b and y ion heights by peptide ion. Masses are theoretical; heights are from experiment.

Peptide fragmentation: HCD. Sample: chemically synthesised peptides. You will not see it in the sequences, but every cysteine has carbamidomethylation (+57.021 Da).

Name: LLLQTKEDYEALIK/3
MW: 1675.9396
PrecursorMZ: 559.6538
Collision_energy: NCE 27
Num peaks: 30
147.113 3 y1+
227.175 22 b2+
260.197 3 y2+
340.259 1 b3+
368.716 1 y6++
373.281 1 y3+
413.755 1 b7++
426.229 1 y7++
444.318 3 y4+
468.318 1 b4+
471.269 1 b8++
554.798 2 y9++
569.366 1 b5+
573.361 2 y5+
605.322 11 y10++
617.322 1 b10++
652.840 1 b11++
669.351 12 y11++
709.382 1 b12++
725.893 100 y12++
736.424 3 y6+
782.435 27 y13++
851.451 3 y7+
941.530 1 b8+
980.494 5 y8+
1104.594 1 b9+
1108.589 2 y9+
1209.636 5 y10+
1304.673 2 b11+
1417.757 1 b12+

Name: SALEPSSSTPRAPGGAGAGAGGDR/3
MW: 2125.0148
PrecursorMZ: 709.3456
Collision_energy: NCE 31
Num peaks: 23
159.076 7 b2+
175.119 5 y1+
272.160 15 b3+
401.203 7 b4+
404.189 1 y4+
471.723 1 y12++
475.226 1 y5+
532.247 3 y6+
603.284 1 y7+
633.819 6 y15++
660.306 1 y8+
684.342 3 y16++
727.858 5 y17++
762.376 1 b17++
771.374 7 y18++
814.890 8 y19++
845.386 1 y11+
863.417 100 y20++
918.945 3 b22++
927.938 11 y21++
942.439 2 y12+
984.480 4 y22++
1013.476 1 y13+

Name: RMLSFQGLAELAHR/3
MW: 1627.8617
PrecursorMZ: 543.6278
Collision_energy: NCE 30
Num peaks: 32
156.593 1 y2++
175.119 16 y1+
192.111 1 y3++
201.120 6 b3++
248.653 5 y4++
312.178 10 y2+
313.174 6 y5++
318.170 1 b5++
348.693 16 y6++
382.200 11 b6++
383.215 31 y3+
401.233 7 b3+
405.235 5 y7++
410.710 26 b7++
433.746 7 y8++
467.252 7 b8++
488.265 25 b4+
496.299 40 y4+
502.771 7 b9++
567.292 2 b10++
625.342 56 y5+
635.333 36 b5+
696.379 100 y6+
763.392 16 b6+
809.463 12 y7+
820.413 95 b7+
866.484 43 y8+
933.497 21 b8+
994.543 4 y9+
1004.535 7 b9+
1133.577 9 b10+
1317.698 1 b12+

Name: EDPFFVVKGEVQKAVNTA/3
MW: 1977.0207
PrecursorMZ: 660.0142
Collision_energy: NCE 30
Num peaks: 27
191.103 40 y2+
245.077 40 b2+
305.146 14 y3+
342.130 7 b3+
366.206 1 y7++
404.214 3 y4+
415.740 2 y8++
475.251 5 y5+
489.198 6 b4+
572.820 32 y11++
603.346 17 y6+
622.354 40 y12++
636.266 6 b5+
671.888 50 y13++
731.405 15 y7+
735.335 4 b6+
745.422 100 y14++
818.956 38 y15++
830.473 10 y8+
837.448 2 b15++
867.483 43 y16++
894.470 2 b16++
924.996 2 y17++
959.516 3 y9+
1016.537 23 y10+
1144.632 11 y11+
1243.700 3 y12+

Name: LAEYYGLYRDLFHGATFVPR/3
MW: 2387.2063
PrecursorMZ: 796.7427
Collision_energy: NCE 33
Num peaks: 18
175.119 51 y1+
185.128 74 b2+
272.172 28 y2+
314.171 38 b3+
371.240 7 y3+
442.741 36 y8++
619.356 23 y5+
690.393 10 y6+
747.415 86 y7+
789.912 11 y13++
846.454 10 y14++
874.965 86 y15++
884.474 27 y8+
956.497 100 y16++
1038.029 62 y17++
1102.550 55 y18++
1138.068 49 y19++
1504.747 20 b12+

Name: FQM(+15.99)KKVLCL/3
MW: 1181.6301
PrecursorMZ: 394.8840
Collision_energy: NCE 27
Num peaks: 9
132.102 100 y1+
276.134 70 b2+
276.136 70 b4++
292.133 22 y2+
389.718 24 b6++
446.260 47 b7++
526.275 39 b8++
679.360 9 b5+
778.428 21 b6+

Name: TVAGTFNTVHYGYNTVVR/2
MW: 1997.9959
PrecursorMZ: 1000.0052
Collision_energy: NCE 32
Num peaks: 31
175.119 18 y1+
201.123 17 b2+
272.160 6 b3+
274.187 4 y2+
329.182 3 b4+
373.256 4 y3+
430.230 5 b5+
474.303 4 y4+
554.780 10 y9++
577.298 4 b6+
588.346 7 y5+
711.860 5 y12++
751.410 8 y6+
785.394 9 y13++
792.389 3 b8+
808.431 49 y7+
835.918 3 y14++
864.429 11 y15++
891.457 12 b9+
899.947 24 y16++
949.481 5 y17++
971.495 63 y8+
1028.516 8 b10+
1108.553 100 y9+
1191.579 3 b11+
1207.622 30 y10+
1308.670 22 y11+
1422.712 20 y12+
1569.781 15 y13+
1727.850 5 y15+
1798.887 6 y16+

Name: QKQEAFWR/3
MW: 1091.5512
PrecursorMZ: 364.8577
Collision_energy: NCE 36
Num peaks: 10
175.119 75 y1+
254.637 1 y3++
257.161 6 b2+
361.198 100 y2+
385.219 5 b3+
508.267 67 y3+
514.262 1 b4+
579.304 22 y4+
708.346 8 y5+
836.405 4 y6+

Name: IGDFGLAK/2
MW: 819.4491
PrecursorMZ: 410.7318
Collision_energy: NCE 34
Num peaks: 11
147.113 35 y1+
171.113 23 b2+
218.150 45 y2+
286.140 30 b3+
331.234 13 y3+
388.255 23 y4+
433.208 12 b4+
490.230 11 b5+
535.324 52 y5+
650.351 20 y6+
707.372 100 y7+

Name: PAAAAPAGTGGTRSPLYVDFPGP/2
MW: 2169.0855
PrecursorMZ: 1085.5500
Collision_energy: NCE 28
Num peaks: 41
116.071 12 y1+
169.097 15 b2+
173.092 19 y2+
240.134 34 b3+
270.145 100 y3+
311.171 47 b4+
382.208 36 b5+
417.213 16 y4+
479.261 4 b6+
540.283 1 b13++
550.298 2 b7+
607.320 1 b8+
631.309 2 y6+
632.326 1 b15++
688.868 2 b16++
708.367 1 b9+
765.389 1 b10+
770.399 4 b17++
782.394 1 y15++
819.934 2 b18++
822.410 1 b11+
877.447 11 b19++
894.949 1 y18++
923.458 1 b12+
950.981 3 b20++
999.508 1 b21++
1028.018 1 b22++
1079.559 2 b13+
1166.591 2 b14+
1376.728 3 b16+
1405.711 1 y13+
1462.733 2 y14+
1563.780 2 y15+
1620.802 3 y16+
1638.860 4 b18+
1691.839 2 y17+
1753.887 16 b19+
1788.891 19 y18+
1859.929 2 y19+
1900.955 9 b20+
1930.966 1 y20+